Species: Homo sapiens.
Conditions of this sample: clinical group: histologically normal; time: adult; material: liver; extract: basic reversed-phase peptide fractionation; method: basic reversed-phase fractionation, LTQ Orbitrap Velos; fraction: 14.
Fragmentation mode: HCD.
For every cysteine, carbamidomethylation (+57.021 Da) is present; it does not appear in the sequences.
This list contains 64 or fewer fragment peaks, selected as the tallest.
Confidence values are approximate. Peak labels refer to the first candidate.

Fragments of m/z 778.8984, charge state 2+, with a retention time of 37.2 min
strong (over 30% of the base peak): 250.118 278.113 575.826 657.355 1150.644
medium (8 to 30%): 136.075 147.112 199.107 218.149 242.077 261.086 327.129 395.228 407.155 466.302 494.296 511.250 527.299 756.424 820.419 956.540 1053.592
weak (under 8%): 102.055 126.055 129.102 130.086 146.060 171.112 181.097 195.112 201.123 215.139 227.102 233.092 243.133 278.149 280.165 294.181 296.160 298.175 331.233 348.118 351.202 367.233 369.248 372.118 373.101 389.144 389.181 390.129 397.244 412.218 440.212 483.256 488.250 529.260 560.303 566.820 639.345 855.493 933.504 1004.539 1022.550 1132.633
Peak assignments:
657.355  y7
575.826  y12++
250.118  a2
1150.644  y12
278.113  b2
494.296  int(PPTVV)
756.424  y8
1053.592  y11
407.155  b3
261.086  b2-NH3
395.228  int(PPTV)
147.112  y1
527.299  y11++
136.075  Imm-Y
327.129  int(PGGD)
956.540  y10
218.149  y2
511.250  int(PGGDLA)
199.107  int(PT)
298.175  int(PTV)
331.233  y3
129.102  y1-H2O
390.129  b3-NH3
855.493  y9
296.160  int(PPT)
397.244  int(PTVV)
440.212  int(PGGDL)
181.097  int(PT-H2O)
280.165  int(PTV-H2O)
639.345  y7-H2O
130.086  y1-NH3
201.123  y2-NH3
171.112  int(PT-CO)
389.144  b3-H2O
195.112  int(PP)
227.102  int(Q[+0.9840]P)
560.303  y6
1132.633  y12-H2O
566.820  y12-H2O++
278.149  int(PPT-H2O)
Leading candidate: NYQ[+0.9840]PPTVVPGGDLAK (confidence 0.98)
Modifications: deamidation on Q3; Mass error: -3.8 ppm; Measured neutral mass: 1555.782 Da; Order not shown by the fragments: N1-Y2, G10-D12